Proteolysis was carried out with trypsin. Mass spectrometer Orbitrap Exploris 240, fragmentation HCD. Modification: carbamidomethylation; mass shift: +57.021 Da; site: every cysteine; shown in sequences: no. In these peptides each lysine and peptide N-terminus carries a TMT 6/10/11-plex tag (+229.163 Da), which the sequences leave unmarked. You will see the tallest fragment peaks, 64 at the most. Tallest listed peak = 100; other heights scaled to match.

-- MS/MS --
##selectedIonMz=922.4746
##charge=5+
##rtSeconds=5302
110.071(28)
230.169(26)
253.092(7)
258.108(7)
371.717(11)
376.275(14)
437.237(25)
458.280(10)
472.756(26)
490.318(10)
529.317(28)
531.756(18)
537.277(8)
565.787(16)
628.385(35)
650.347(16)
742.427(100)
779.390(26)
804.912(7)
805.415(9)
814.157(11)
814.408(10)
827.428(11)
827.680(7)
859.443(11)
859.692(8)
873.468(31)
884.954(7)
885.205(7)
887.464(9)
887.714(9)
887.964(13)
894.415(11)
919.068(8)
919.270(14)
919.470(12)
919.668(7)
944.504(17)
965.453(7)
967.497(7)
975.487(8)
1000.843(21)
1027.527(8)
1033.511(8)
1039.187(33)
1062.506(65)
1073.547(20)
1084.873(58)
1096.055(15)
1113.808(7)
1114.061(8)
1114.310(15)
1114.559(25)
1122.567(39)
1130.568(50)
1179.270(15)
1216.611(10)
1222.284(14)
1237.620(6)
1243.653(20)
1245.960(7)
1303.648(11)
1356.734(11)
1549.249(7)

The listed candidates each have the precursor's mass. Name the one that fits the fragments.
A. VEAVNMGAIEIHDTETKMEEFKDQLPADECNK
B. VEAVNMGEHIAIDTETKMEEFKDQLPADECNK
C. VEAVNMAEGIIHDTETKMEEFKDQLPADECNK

VEAVNMAEGIIHDTETKMEEFKDQLPADECNK, listed as C. Per candidate, the matched b and y ions number 22 for A, 18 for B and 27 for C.

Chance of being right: 99%
Fragment matches:
110.071 → immonium H
230.169 → intact tag
253.092 → int. HD
258.108 → int. AEG
376.275 → y1
458.280 → b2
490.318 → y2
529.317 → b3
531.756 → y7 2+
628.385 → b4
650.347 → y3
742.427 → b5
779.390 → y4
804.912 → b13 2+
805.415 → b13 2+ isotope
873.468 → b6
894.415 → y5
919.068 → parent-NH3 5+
919.270 → parent-NH3 5+ isotope
919.470 → parent-NH3 5+ 2nd isotope
919.668 → parent-NH3 5+ 3rd isotope
944.504 → b7
965.453 → y6
1000.843 → y19 3+
1039.187 → y20 3+
1062.506 → y7
1073.547 → b8
1084.873 → y21 3+
1122.567 → y22 3+
1130.568 → b9
1179.270 → y24 3+
1222.284 → y25 3+
1243.653 → b10
1245.960 → y26 3+
1303.648 → y9
1356.734 → b11